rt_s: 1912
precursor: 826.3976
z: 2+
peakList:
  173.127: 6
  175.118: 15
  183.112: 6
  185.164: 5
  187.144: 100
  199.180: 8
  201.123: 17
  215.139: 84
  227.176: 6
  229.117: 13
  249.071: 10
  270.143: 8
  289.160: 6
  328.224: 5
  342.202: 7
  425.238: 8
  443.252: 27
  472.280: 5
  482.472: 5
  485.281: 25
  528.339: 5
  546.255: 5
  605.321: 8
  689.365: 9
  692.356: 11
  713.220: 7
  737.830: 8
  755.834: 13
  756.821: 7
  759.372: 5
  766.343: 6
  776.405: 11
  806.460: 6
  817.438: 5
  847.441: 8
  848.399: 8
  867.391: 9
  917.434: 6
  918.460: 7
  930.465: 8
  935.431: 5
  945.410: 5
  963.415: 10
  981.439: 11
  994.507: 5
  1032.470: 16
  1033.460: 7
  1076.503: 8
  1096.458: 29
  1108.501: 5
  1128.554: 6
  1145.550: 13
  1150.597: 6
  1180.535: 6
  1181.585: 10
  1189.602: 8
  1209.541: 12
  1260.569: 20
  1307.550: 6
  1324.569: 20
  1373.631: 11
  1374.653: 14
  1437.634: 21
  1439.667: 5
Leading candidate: TLLDIDNTRM[+15.9949]TLDD
Match probability: 99%
Modified residues: oxidation on M10 | Calculated mass: 1650.7771 Da | Precursor mass error: +2.2 ppm | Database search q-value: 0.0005 | From protein: Keratin, type I cytoskeletal 9 (KRT9, P35527) | Residues: 225-238 | Peptide ends: one end was not made by the enzyme
Ion assignments: 187.144 a2, 199.180 int. LL-CO, 201.123 int. LD-CO, 215.139 b2, 227.176 int. LL, 229.117 int. LD, 249.071 y2, 328.224 b3, 342.202 int. LLD, 425.238 b4-H2O, 443.252 b4, 766.343 y6, 867.391 y7, 917.434 y8-CH4SO, 963.415 y8-H2O, 981.439 y8, 1096.458 y9, 1145.550 y10-CH4SO, 1189.602 b10, 1209.541 y10, 1260.569 y11-CH4SO, 1307.550 y11-NH3, 1324.569 y11, 1437.634 y12

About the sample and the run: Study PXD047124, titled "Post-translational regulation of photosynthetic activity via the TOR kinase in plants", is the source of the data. Sample species: Nicotiana benthamiana. Conditions of this sample: material: leaf. The enzyme used for digestion was trypsin. Instrument = Q Exactive; fragmentation = HCD.